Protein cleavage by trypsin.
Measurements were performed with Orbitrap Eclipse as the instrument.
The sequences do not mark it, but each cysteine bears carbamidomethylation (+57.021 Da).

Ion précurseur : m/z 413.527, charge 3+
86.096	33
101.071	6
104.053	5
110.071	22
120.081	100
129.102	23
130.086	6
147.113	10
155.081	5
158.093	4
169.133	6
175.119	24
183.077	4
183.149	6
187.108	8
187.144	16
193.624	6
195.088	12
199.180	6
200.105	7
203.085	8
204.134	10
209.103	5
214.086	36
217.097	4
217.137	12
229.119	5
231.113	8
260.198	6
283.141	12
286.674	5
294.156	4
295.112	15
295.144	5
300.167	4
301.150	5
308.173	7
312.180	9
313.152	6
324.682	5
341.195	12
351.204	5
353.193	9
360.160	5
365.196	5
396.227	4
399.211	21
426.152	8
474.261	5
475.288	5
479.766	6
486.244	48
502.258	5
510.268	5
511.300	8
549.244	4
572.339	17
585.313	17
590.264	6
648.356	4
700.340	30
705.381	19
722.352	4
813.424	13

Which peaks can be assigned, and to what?
175.119: y1
312.180: y2
399.211: y3
486.244: y4
585.313: y5
700.340: y6
813.424: y7
295.112: b2
426.152: b3
158.093: y1-NH3
231.113: b2-CH4SO
590.264: b5-CH4SO
187.108: int. VS
229.119: int. LD
360.160: int. MLD
86.096: L/I immonium
104.053: M immonium
110.071: H immonium
120.081: F immonium

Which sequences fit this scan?
FM(+15.99)MLDVSSHR
Estimated confidence: high
Not ruled out: none
Further peaks fit a co-eluting peptide: QATINFGTIGHVAHGK/4 at m/z 413.47, with y1 147.113, b2 200.105, y2 204.134, b3 301.150, y3 341.195, y5 511.300, y6 648.356, y7 705.381